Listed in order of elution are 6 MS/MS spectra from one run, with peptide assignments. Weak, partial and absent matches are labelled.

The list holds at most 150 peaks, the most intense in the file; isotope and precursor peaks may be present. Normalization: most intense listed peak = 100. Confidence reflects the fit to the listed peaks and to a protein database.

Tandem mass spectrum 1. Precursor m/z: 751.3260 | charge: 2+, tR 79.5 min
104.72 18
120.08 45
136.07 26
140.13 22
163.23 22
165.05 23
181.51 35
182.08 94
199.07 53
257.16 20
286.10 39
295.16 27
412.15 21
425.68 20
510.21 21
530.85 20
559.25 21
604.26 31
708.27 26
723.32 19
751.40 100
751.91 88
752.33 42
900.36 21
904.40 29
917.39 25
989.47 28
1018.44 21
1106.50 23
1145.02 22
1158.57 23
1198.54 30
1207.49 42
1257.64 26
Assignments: 182.08: y1, 295.16: y2, 723.32: y7, 1198.54: y12, 1207.49: b13, 199.07: b2-H2O, 286.10: b3-H2O, 136.07: immonium Y
Likeliest peptide: DTSPGSAYQEGGGLY [probable, 85%]
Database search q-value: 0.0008

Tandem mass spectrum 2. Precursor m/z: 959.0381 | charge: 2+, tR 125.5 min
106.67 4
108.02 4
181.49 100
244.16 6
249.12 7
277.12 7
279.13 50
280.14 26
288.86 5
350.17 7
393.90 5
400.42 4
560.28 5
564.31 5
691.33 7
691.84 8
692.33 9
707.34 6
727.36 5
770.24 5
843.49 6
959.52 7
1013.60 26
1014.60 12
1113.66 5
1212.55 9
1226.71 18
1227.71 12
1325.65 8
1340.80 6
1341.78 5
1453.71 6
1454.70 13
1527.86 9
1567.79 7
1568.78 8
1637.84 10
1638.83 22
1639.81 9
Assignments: 244.16: y2, 843.49: y8, 1013.60: y10, 1226.71: y12, 1527.86: y15, 277.12: b2, 560.28: b5-H2O, 249.12: a2, 1014.60: y10 isotope, 1227.71: y12 isotope
Likeliest peptide: EFLSTINVGLTSIANLPK [probable, 90%]
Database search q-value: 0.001

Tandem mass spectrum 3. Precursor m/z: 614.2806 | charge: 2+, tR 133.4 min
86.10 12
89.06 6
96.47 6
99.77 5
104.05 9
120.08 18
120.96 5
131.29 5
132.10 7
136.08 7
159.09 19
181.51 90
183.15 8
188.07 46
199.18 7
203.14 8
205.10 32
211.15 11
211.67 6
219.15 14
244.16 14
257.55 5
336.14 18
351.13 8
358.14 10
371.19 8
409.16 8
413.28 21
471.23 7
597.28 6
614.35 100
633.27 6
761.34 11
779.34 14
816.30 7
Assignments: 205.10: y1, 336.14: y2, 779.34: b6, 761.34: b6-H2O, 409.16: internal MYN, 86.10: immonium L/I, 104.05: immonium M, 136.08: immonium Y, 159.09: immonium W
Likeliest peptide: EQMYNILMW [likely, 75%]

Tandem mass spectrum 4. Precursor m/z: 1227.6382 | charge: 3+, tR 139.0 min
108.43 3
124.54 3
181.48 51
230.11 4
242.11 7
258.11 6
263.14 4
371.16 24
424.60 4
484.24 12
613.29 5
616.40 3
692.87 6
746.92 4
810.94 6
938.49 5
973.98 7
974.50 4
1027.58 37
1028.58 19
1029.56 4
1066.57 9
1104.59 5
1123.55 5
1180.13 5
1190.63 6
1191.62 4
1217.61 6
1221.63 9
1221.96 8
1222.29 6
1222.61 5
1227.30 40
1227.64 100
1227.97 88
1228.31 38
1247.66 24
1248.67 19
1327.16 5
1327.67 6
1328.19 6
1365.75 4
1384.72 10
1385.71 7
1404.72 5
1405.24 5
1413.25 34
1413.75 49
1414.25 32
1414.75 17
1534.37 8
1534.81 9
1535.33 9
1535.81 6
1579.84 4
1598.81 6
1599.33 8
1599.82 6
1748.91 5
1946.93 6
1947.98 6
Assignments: no assignments
Likeliest peptide: unknown

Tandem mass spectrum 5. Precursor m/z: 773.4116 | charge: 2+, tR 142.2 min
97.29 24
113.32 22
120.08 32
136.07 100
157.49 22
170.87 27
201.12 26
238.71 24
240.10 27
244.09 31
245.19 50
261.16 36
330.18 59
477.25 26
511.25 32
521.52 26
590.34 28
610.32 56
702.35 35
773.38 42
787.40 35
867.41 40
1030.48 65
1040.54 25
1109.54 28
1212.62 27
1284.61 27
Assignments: 245.19: y2, 244.09: b2, 511.25: b5, 610.32: b6, 867.41: b8, 1030.48: b9, 1284.61: b12-NH3, 201.12: internal LS, 136.07: immonium Y
Likeliest peptide: ENPGLVEQYLSAIL [probable, 90%]
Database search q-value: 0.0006

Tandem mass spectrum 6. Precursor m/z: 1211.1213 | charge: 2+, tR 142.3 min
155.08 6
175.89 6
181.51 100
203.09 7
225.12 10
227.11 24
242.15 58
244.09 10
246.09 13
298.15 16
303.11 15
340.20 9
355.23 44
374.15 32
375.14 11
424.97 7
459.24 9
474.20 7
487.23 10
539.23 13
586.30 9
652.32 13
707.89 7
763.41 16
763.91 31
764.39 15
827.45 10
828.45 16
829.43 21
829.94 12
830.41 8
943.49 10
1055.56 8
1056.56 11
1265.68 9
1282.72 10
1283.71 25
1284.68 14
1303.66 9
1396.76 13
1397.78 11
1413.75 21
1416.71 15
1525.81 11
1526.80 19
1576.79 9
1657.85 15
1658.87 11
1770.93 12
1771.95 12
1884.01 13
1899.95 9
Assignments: 539.23: y6, 652.32: y7, 242.15: b2, 355.23: b3, 827.45: b7, 1055.56: b9, 1282.72: b11, 1396.76: b12, 1525.81: b13, 763.41: b13 2+, 1576.79: y15-H2O, 225.12: b2-NH3, 1265.68: b11-NH3, 246.09: internal GGM, 303.11: internal GGGM
Likeliest peptide: IQLINNMLDKVNEMIIGGGMAF [probable, 90%]
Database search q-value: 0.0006

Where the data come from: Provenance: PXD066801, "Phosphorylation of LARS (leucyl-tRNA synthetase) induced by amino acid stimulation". The analysed material came from Homo sapiens. Recorded for this sample: strain: HEK293T; material: cells; genotype: overexpression of FLAG-tagged LARS; extract: anti-FLAG affinity purification, in-gel digest of LARS band. Proteolysis: trypsin. Instrument | Orbitrap Eclipse.